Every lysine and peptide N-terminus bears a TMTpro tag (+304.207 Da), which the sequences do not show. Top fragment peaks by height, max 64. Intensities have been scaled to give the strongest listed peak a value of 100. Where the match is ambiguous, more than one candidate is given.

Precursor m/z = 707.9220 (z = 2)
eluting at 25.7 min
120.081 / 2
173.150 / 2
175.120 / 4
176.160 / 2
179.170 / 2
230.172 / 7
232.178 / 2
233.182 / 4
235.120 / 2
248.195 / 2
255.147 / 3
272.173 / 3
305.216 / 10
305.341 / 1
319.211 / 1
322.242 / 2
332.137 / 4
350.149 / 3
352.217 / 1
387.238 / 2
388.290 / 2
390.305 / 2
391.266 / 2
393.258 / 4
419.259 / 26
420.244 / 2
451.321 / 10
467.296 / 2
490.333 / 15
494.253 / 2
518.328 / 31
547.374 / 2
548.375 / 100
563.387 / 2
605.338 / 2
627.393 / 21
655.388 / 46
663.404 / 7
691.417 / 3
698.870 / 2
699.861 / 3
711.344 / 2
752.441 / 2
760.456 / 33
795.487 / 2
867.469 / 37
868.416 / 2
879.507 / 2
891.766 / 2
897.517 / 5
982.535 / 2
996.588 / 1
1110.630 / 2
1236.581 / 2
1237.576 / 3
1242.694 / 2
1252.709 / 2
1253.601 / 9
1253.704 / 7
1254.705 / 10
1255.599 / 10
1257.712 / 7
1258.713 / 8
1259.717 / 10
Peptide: NVHPDPK
P(correct): 98%
Lower-ranked matches: none in contention
Theoretical neutral mass: 1413.8225 Da; Error: +4.9 ppm; Matched intensity: 70%; Backbone bonds with an ion: 6 of 6; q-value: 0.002; Source protein: G-protein coupled receptor-associated protein LMBRD2 (Lmbrd2, Q8C561); Location: 615-621; Organism: Mus musculus; Measured neutral mass: 1413.829 Da; Order not fixed by the main ion series: none
Fragment assignments:
* 548.375 = y2+
* 655.388 = b3+
* 867.469 = b5+
* 760.456 = y4+
* 518.328 = b2+
* 419.259 = b1+
* 627.393 = a3+
* 490.333 = a2+
* 305.216 = tag ion
* 451.321 = y1+
* 663.404 = y3+
* 897.517 = y5+
* 350.149 = int(HPD)
* 391.266 = a1+
* 235.120 = int(HP)
* 879.507 = y5-H2O+
* 752.441 = b4+
* 996.588 = y6+

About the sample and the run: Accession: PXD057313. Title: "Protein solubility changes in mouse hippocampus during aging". Sample: Mus musculus. Sample conditions: run type: fraction series; material: hippocampus; fraction: 40. Proteolysis: trypsin. The peptide ions were fragmented by HCD; the mass spectrometer was Orbitrap Exploris 480.